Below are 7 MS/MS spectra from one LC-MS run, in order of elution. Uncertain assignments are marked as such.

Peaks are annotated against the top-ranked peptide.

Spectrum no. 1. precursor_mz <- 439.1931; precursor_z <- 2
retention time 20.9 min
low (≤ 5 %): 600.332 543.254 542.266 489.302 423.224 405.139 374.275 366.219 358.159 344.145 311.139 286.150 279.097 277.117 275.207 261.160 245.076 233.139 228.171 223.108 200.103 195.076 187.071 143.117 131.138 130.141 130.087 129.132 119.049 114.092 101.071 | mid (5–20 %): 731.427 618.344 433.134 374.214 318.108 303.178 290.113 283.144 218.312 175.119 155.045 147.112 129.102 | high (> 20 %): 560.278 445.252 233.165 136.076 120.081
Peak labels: 175.12 (y1 +R), 303.18 (y2 +Q), 374.21 (y3 +A), 445.25 (y4 +A), 560.28 (y5 +D), 155.05 (b2 +GN[Ammonia-loss]), 318.11 (b3 +Y), 433.13 (b4 +D), 286.15 (y2-NH3), 542.27 (y5-H2O), 543.25 (y5-NH3), 290.11 (a3), 405.14 (a4), 187.07 (int DA), 200.10 (int AQ), 279.10 (int YD), 101.07 (immonium Q), 136.08 (immonium Y)
Candidate: GN[Ammonia-loss]YDAAQR
Confidence: likely, 75%
Lower-ranked matches: nothing close

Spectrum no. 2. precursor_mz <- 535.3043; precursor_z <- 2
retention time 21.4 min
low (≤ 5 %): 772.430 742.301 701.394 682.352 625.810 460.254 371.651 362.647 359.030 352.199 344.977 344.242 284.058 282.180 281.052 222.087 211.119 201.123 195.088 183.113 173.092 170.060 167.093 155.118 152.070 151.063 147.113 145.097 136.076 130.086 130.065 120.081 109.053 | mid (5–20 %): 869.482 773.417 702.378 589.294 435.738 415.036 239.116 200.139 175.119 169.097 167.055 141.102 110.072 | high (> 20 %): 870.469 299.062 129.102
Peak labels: 175.12 (y1 +R), 460.25 (y3 +D[Carbamidomethyl]L), 589.29 (y4 +E), 702.38 (y5 +L), 773.42 (y6 +A), 870.47 (y7 +P), 435.74 (y7 2+), 200.14 (b2 +AK), 183.11 (b2-NH3), 282.18 (int PAL)
Candidate: AKPALED[Carbamidomethyl]LR
Confidence: likely, 65%
Lower-ranked matches: AKPALE[Carbamidomethyl]DLR [unlikely, 5%]
The doubt is over which residue is modified.

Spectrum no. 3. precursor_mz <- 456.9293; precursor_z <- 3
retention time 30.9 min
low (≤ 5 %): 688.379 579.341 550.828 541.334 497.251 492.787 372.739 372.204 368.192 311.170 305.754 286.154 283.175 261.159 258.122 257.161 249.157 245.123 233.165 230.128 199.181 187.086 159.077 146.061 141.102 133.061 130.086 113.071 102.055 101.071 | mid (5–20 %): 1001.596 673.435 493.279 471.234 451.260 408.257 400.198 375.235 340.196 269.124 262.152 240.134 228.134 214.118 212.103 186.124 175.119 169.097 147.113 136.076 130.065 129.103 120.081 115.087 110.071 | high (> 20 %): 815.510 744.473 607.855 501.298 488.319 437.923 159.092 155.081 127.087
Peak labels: 175.12 (y1 +R), 262.15 (y2 +S), 375.24 (y3 +I), 488.32 (y4 +L), 673.44 (y5 +K[Carbamidomethyl]), 744.47 (y6 +A), 372.74 (y6 2+), 815.51 (y7 +A), 408.26 (y7 2+), 1001.60 (y8 +W), 501.30 (y8 2+), 550.83 (y9 2+ +V), 579.34 (y10 2+ +G), 607.86 (y11 2+ +G), 437.92 (y12 3+ +P), 155.08 (b2 +GP), 212.10 (b3 +G), 269.12 (b4 +G), 368.19 (b5 +V), 245.12 (y2-NH3), 492.79 (y8-NH3 2+), 127.09 (a2), 340.20 (a5), 214.12 (int GGV), 230.13 (int WA-CO), 257.16 (int AK[Carbamidomethyl]), 258.12 (int WA), 286.15 (int VW), 311.17 (int PGGV), 400.20 (int GGVW), 497.25 (int PGGVW), 159.09 (immonium W)
Candidate: GPGGVWAAK[Carbamidomethyl]LISR
Confidence: probable, 90%
Lower-ranked matches: nothing close
Calculated mass: 1367.7674 Da; Explained intensity: 75%; Taxon: Homo sapiens

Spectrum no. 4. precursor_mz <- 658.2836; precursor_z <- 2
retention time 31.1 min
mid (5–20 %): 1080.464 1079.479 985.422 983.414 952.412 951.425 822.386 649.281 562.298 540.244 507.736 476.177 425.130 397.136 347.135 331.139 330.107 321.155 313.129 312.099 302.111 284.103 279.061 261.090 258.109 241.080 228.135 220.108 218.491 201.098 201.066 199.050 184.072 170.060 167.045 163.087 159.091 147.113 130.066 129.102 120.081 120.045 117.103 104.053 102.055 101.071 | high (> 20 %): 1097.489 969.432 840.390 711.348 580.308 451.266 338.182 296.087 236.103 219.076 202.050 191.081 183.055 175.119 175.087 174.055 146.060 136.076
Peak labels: 175.12 (y1 +R), 338.18 (y2 +Y), 451.27 (y3 +L), 580.31 (y4 +E), 711.35 (y5 +M), 840.39 (y6 +E), 969.43 (y7 +E), 1097.49 (y8 +Q), 347.14 (b2 +W[Dioxidation]Q), 476.18 (b3 +E), 321.16 (y2-NH3), 562.30 (y4-H2O), 822.39 (y6-H2O), 951.43 (y7-H2O), 952.41 (y7-NH3), 1079.48 (y8-H2O), 1080.46 (y8-NH3), 540.24 (y8-H2O 2+), 330.11 (b2-NH3), 191.08 (a1), 649.28 (parent-H2O 2+), 258.11 (int QE), 261.09 (int EM), 101.07 (immonium Q), 102.06 (immonium E), 104.05 (immonium M), 136.08 (immonium Y), 159.09 (immonium W)
Candidate: W[Dioxidation]QEEMELYR
Confidence: probable, 90%
Lower-ranked matches: nothing close
Calculated mass: 1314.5551 Da; Explained intensity: 52%; Taxon: Homo sapiens

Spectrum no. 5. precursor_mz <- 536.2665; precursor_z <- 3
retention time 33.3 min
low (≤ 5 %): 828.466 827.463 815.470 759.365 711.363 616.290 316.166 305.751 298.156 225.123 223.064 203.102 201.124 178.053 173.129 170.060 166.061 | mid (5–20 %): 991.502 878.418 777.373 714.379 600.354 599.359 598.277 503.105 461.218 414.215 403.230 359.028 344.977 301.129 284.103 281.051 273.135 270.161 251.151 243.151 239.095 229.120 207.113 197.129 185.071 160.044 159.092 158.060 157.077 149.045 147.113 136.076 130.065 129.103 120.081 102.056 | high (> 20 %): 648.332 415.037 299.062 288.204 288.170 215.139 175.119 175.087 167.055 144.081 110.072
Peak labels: 175.12 (y1 +R), 288.20 (y2 +L), 403.23 (y3 +D), 648.33 (y6 +GST), 777.37 (y7 +E), 878.42 (y8 +T), 991.50 (y9 +L), 316.17 (b2 +W[Oxidation]I), 616.29 (b4 +YH), 759.37 (y7-H2O), 298.16 (b2-H2O), 461.22 (b3-H2O), 598.28 (b4-H2O), 711.36 (b5-H2O), 175.09 (a1), 288.17 (a2), 197.13 (int LT-H2O), 201.12 (int DL-CO), 215.14 (int LT), 229.12 (int DL), 251.15 (int HL), 273.14 (int YH-CO), 301.13 (int YH), 414.22 (int IYH), 102.06 (immonium E), 110.07 (immonium H), 136.08 (immonium Y), 159.09 (immonium W)
Candidate: W[Oxidation]IYHLTEGSTDLR
Confidence: likely, 65%
Lower-ranked matches: nothing close

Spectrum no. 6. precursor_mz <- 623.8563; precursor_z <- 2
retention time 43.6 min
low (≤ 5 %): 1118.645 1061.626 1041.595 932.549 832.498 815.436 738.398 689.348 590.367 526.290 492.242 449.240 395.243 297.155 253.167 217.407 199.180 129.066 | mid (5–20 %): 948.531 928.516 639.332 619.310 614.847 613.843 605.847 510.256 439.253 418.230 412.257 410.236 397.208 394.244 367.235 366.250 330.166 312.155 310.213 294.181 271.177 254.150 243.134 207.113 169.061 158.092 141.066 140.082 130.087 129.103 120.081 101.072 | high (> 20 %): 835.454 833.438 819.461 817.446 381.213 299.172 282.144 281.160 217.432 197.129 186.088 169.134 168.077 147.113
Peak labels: -
Candidate: no confident match

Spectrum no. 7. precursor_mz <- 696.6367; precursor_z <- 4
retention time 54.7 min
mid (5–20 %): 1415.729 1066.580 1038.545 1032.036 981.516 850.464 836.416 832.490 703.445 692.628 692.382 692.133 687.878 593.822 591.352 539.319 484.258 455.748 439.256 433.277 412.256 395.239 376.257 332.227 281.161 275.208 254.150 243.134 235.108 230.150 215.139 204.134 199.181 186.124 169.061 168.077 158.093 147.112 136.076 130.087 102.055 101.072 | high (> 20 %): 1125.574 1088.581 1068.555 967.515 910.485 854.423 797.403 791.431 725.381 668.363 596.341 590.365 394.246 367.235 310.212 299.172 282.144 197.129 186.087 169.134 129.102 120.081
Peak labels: -
Candidate: no confident match

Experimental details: The sample material stems from Homo sapiens. The study characterises the protein composition of HDL particles isolated from plasma of non-diabetic hemodialysis patients and compares it with HDL from healthy potential kidney donors. Label-free quantification identifies HDL proteins that are more or less abundant in hemodialysis patients. Conditions of this sample: material: HDL from plasma; clinical group: hemodialysis, non-diabetic. Protein cleavage by trypsin. Spectra were acquired on Q Exactive.